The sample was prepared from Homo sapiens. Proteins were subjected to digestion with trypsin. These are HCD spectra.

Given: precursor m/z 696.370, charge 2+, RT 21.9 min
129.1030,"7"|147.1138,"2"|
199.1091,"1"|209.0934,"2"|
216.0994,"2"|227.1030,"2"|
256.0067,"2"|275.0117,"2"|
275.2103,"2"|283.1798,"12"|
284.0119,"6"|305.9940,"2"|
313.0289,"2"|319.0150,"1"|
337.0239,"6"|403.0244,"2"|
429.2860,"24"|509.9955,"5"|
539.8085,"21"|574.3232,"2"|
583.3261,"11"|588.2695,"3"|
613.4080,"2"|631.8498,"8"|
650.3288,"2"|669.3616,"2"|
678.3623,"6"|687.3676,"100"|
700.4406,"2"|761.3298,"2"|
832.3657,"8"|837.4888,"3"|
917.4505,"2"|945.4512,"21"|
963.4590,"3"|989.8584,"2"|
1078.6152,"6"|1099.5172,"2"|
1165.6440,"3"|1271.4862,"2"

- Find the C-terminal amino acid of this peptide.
  Lysine, K.

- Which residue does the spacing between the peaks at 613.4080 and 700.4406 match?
  The residue matching the gap of 87.0326 is serine (S), residue mass 87.0320.

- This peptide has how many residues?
  The peptide is 14 residues long.

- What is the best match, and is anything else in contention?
  EPSPGSHSALPGKK
Confidence in the match: 90%
Alternative assignments: none found

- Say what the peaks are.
  129.1030 y1-H2O+, 147.1138 y1+, 199.1091 a2+, 209.0934 b2-H2O+, 227.1030 b2+, 275.2103 y2+, 283.1798 int. PGK, 429.2860 y4+, 539.8085 y11++, 574.3232 y12-H2O++, 583.3261 y12++, 613.4080 y6+, 631.8498 y13++, 687.3676 parent-H2O++, 700.4406 y7+, 761.3298 b8-H2O+, 832.3657 b9-H2O+, 945.4512 b10-H2O+, 963.4590 b10+, 1078.6152 y11+, 1099.5172 b12-H2O+, 1165.6440 y12+

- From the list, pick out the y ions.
  y1, y2, y4, y6, y7, y11, y12 and y13.

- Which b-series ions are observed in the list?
  b2 and b10.

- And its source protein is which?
  Centrosomal protein of 72 kDa (CEP72, Q9P209), residues 402 to 415.

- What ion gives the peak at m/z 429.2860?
  Peak m/z 429.2860 -> y4+: the last 4 residues (PGKK), charge 1+.